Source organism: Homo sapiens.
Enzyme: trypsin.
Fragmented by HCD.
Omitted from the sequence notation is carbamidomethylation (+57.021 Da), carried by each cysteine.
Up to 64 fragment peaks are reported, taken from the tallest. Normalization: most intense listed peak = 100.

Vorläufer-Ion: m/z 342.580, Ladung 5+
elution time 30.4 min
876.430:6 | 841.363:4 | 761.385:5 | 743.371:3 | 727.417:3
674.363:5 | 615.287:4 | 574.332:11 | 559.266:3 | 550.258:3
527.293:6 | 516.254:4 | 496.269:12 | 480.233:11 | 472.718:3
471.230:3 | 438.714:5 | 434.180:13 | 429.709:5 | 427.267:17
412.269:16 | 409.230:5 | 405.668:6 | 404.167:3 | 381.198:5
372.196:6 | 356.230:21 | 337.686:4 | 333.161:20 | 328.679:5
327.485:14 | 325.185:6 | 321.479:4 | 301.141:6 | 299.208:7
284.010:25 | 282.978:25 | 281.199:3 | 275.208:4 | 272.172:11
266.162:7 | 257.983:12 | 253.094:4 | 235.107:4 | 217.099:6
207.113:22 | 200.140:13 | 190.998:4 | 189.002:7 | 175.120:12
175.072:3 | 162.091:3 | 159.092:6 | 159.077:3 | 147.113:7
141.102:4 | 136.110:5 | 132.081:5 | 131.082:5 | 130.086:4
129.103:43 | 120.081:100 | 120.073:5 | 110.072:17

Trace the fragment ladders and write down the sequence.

Precursor neutral mass is 1707.864 Da (m/z 342.580, charge state 5+).

Starting from water plus a proton (19.018), the y series reads from the C-terminus:
y1 147.113: +128.095 = K
y2 275.208: +128.095 = K
y3 412.269: +137.061 = H
y4 527.293: +115.024 = D
y5 674.363: +147.070 = F
y6 761.385: +87.022 = S
y7 876.430: +115.045 = D
Spacing between the final y ion and MH+: 832.44 = an unassigned stretch

b series, read from the N-terminus, starting from a proton (1.007):
b2 200.140: +199.133 = a gap consistent with A + K
b3 299.208: +99.068 = V
b4 356.230: +57.022 = G
b5 427.267: +71.037 = A
b6 574.332: +147.065 = F

Between the cleavages of b 574.332 and y 876.430, by the precursor mass: 259.12 = a gap consistent with C(+57.02) + V, or K + M, or M + Q

Putting the steps together: <gap 199.133>VGAF<gap 259.12>DSFDHKK. This is not a full sequence.

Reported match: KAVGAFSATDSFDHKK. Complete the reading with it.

The gap of 199.133 is KA, calculated 199.132.
The gap of 259.12 is SAT, calculated 259.117.
Calculated mass 1707.858 Da; observed 1707.864 Da.

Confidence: firm
Matched peaks:
Imm-H	110.072
Imm-F	120.081
y1-H2O	129.103
y1-NH3	130.086
SA-CO internal	131.082
b3-H2O²⁺	141.102
y1	147.113
SA internal	159.077
b2	200.140
FS-CO internal	207.113
FS-H2O internal	217.099
FS internal	235.107
DH internal	253.094
HK internal	266.162
y2	275.208
b3-H2O	281.199
b3	299.208
y5-H2O²⁺	328.679
y5²⁺	337.686
b4	356.230
y6-H2O²⁺	372.196
y6²⁺	381.198
y3	412.269
b5	427.267
y7-H2O²⁺	429.709
y7²⁺	438.714
y8-H2O²⁺	480.233
y4	527.293
y10-H2O²⁺	559.266
b6	574.332
y5	674.363
y6	761.385
y7	876.430